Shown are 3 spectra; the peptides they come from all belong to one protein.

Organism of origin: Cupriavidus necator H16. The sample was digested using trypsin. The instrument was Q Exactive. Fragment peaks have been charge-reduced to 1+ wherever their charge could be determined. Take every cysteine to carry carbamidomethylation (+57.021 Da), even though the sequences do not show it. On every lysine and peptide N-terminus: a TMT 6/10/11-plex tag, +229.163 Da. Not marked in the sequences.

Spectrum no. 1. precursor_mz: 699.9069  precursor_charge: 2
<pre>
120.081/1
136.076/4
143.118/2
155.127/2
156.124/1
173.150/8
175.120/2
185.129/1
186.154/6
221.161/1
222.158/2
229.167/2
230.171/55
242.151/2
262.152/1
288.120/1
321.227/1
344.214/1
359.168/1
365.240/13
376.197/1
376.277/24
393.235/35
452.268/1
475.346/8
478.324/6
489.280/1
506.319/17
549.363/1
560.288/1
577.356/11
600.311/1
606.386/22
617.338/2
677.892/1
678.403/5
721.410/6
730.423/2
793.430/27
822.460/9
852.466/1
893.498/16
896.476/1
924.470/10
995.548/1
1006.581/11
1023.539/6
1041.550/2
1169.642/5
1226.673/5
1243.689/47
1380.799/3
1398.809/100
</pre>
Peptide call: YIATDMVK, secure
Ion assignments:
<pre>
120.081/1 <?>
136.076/4 <imm. Y>
143.118/2 <?>
155.127/2 <?>
156.124/1 <?>
173.150/8 <?>
175.120/2 <?>
185.129/1 <int. IA>
186.154/6 <?>
221.161/1 <?>
222.158/2 <?>
229.167/2 <?>
230.171/55 <whole tag>
242.151/2 <?>
262.152/1 <?>
288.120/1 <int. ATD>
321.227/1 <?>
344.214/1 <?>
359.168/1 <?>
365.240/13 <a1+>
376.197/1 <?>
376.277/24 <y1+>
393.235/35 <b1+>
452.268/1 <?>
475.346/8 <y2+>
478.324/6 <a2+>
489.280/1 <?>
506.319/17 <b2+>
549.363/1 <a3+>
560.288/1 <?>
577.356/11 <b3+>
600.311/1 <?>
606.386/22 <y3+>
617.338/2 <?>
677.892/1 <?>
678.403/5 <b4+>
721.410/6 <y4+>
730.423/2 <?>
793.430/27 <b5+>
822.460/9 <y5+>
852.466/1 <?>
893.498/16 <y6+>
896.476/1 <a6+>
924.470/10 <b6+>
995.548/1 <a7+>
1006.581/11 <y7+>
1023.539/6 <b7+>
1041.550/2 <?>
1169.642/5 <?>
1226.673/5 <?>
1243.689/47 <?>
1380.799/3 <?>
1398.809/100 <precursor+>
</pre>

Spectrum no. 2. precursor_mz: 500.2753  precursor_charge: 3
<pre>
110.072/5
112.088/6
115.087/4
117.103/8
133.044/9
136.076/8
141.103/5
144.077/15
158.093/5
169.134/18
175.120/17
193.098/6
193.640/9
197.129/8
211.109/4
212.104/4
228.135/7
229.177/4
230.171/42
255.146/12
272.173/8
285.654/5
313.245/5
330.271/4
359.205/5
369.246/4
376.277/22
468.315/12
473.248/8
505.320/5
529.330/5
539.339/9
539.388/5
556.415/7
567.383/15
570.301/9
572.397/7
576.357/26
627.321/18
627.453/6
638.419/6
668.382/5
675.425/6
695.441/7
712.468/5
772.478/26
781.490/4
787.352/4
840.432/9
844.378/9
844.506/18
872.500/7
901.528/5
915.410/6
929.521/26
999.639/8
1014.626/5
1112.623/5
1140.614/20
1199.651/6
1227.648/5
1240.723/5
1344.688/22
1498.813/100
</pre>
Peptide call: RVVAGCGPNSPR, secure
Ion assignments:
<pre>
110.072/5 <?>
112.088/6 <imm. R-NH3>
115.087/4 <?>
117.103/8 <?>
133.044/9 <imm. C(cam)>
136.076/8 <?>
141.103/5 <?>
144.077/15 <?>
158.093/5 <y1-NH3+>
169.134/18 <?>
175.120/17 <y1+>
193.098/6 <?>
193.640/9 <b1++>
197.129/8 <?>
211.109/4 <?>
212.104/4 <?>
228.135/7 <int. VAG>
229.177/4 <?>
230.171/42 <whole tag>
255.146/12 <y2-NH3+>
272.173/8 <y2+>
285.654/5 <y5++>
313.245/5 <?>
330.271/4 <?>
359.205/5 <y3+>
369.246/4 <?>
376.277/22 <?>
468.315/12 <b2-NH3+>
473.248/8 <y4+>
505.320/5 <?>
529.330/5 <?>
539.339/9 <?>
539.388/5 <?>
556.415/7 <a3+>
567.383/15 <b3-NH3+>
570.301/9 <y5+>
572.397/7 <?>
576.357/26 <?>
627.321/18 <y6+>
627.453/6 <?>
638.419/6 <b4-NH3+>
668.382/5 <?>
675.425/6 <?>
695.441/7 <b5-NH3+>
712.468/5 <b5+>
772.478/26 <?>
781.490/4 <?>
787.352/4 <y7+>
840.432/9 <?>
844.378/9 <y8+>
844.506/18 <a6+>
872.500/7 <b6+>
901.528/5 <a7+>
915.410/6 <y9+>
929.521/26 <b7+>
999.639/8 <?>
1014.626/5 <?>
1112.623/5 <a9+>
1140.614/20 <b9+>
1199.651/6 <a10+>
1227.648/5 <b10+>
1240.723/5 <?>
1344.688/22 <?>
1498.813/100 <precursor+>
</pre>

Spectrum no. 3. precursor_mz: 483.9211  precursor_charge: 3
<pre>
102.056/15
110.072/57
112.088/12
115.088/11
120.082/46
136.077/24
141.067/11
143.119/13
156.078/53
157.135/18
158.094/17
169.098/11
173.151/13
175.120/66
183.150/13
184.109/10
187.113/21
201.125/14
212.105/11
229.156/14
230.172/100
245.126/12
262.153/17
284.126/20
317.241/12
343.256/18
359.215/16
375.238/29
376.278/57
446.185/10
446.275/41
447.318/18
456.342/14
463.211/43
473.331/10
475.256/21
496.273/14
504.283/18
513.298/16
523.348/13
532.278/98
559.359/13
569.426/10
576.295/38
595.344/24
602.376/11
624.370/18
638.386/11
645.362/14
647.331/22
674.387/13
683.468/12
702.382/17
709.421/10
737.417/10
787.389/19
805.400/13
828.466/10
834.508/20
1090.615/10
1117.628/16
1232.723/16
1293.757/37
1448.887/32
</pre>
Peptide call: GMGGIGTAICQR, secure
Ion assignments:
<pre>
102.056/15 <?>
110.072/57 <?>
112.088/12 <imm. R-NH3>
115.088/11 <?>
120.082/46 <?>
136.077/24 <?>
141.067/11 <?>
143.119/13 <?>
156.078/53 <?>
157.135/18 <?>
158.094/17 <y1-NH3+>
169.098/11 <?>
173.151/13 <?>
175.120/66 <y1+>
183.150/13 <?>
184.109/10 <?>
187.113/21 <?>
201.125/14 <?>
212.105/11 <?>
229.156/14 <?>
230.172/100 <whole tag>
245.126/12 <?>
262.153/17 <?>
284.126/20 <?>
317.241/12 <?>
343.256/18 <?>
359.215/16 <?>
375.238/29 <?>
376.278/57 <?>
446.185/10 <y3-NH3+>
446.275/41 <?>
447.318/18 <?>
456.342/14 <?>
463.211/43 <y3+>
473.331/10 <?>
475.256/21 <b3+>
496.273/14 <?>
504.283/18 <a4+>
513.298/16 <?>
523.348/13 <?>
532.278/98 <b4+>
559.359/13 <?>
569.426/10 <?>
576.295/38 <y4+>
595.344/24 <?>
602.376/11 <?>
624.370/18 <?>
638.386/11 <?>
645.362/14 <b5+>
647.331/22 <y5+>
674.387/13 <a6+>
683.468/12 <?>
702.382/17 <b6+>
709.421/10 <?>
737.417/10 <?>
787.389/19 <y7-H2O+>
805.400/13 <y7+>
828.466/10 <?>
834.508/20 <?>
1090.615/10 <?>
1117.628/16 <?>
1232.723/16 <?>
1293.757/37 <?>
1448.887/32 <?>
</pre>

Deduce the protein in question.
Acetoacetyl-CoA reductase (phaB, P14697).

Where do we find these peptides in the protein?
GMGGIGTAICQR (11-22), RVVAGCGPNSPR (29-40), YIATDMVK (185-192).

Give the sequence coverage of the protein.
32/246 residues (13%).